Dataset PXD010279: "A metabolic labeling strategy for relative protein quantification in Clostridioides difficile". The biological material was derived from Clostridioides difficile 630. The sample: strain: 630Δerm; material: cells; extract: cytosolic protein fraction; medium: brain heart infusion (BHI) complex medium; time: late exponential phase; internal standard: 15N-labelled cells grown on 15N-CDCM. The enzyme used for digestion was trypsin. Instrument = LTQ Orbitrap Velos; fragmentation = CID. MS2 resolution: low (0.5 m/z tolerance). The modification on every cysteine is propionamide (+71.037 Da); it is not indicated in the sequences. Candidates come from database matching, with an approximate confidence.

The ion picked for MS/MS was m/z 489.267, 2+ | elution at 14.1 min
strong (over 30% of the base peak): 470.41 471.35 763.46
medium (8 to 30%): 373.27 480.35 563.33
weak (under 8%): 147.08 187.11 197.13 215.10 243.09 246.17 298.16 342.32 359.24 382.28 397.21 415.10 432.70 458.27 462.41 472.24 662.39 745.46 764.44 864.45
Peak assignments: 147.08 y1 +K | 563.33 y5 | 662.39 y6 +V | 763.46 y7 +T | 382.28 y7++ | 864.45 y8 +T | 215.10 b2 +IT | 745.46 y7-H2O | 373.27 y7-H2O++ | 197.13 b2-H2O | 298.16 b3-H2O | 397.21 b4-H2O | 187.11 a2 | 480.35 prec-H2O++ | 764.44 y7 iso1
Proposed peptides:
1. ITTVTNNSK - high, 99%
Calculated mass: 976.5189 Da; Explained intensity: 43%; Bonds covered: 5 of 8; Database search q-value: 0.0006